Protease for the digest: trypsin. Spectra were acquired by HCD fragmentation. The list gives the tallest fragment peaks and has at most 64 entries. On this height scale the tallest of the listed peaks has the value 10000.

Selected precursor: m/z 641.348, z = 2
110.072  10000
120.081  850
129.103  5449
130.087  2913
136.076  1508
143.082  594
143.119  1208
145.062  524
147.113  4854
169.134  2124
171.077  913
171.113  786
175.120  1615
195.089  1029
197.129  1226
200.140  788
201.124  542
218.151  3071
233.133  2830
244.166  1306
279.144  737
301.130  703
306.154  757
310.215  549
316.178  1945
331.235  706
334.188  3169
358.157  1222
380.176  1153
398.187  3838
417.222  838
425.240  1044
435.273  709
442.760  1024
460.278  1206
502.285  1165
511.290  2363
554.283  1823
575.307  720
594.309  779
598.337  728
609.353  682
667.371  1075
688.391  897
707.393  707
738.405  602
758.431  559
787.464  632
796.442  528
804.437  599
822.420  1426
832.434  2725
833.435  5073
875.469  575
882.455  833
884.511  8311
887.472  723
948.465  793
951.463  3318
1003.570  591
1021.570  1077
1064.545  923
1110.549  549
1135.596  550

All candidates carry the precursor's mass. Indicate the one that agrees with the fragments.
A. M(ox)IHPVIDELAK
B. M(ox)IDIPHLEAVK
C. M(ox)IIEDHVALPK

Best fit: A
The b and y ion matches total 17 for A, 4 for B and 5 for C.

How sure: 99%
Identified fragments: 110.072: imm H, 884.511: y8, 129.103: y1-H2O, 147.113: y1, 398.187: b3, 951.463: b8, 334.188: b3-CH4SO, 218.151: y2, 130.087: y1-NH3, 233.133: a2, 511.290: y9^2, 554.283: int. PVIDE, 822.420: b7, 197.129: b2-CH4SO, 460.278: y4, 502.285: y9-H2O^2, 380.176: b3-H2O, 1021.570: y9, 667.371: int. PVIDEL, 425.240: int. PVID, 442.760: y8^2, 1064.545: b9, 688.391: y6, 200.140: y2-H2O, 594.309: b5, 575.307: y5, 707.393: b6, 331.235: y3, 609.353: parent-CH4SO^2, 787.464: y7, 1003.570: y9-H2O, 310.215: int. PVI, 201.124: y2-NH3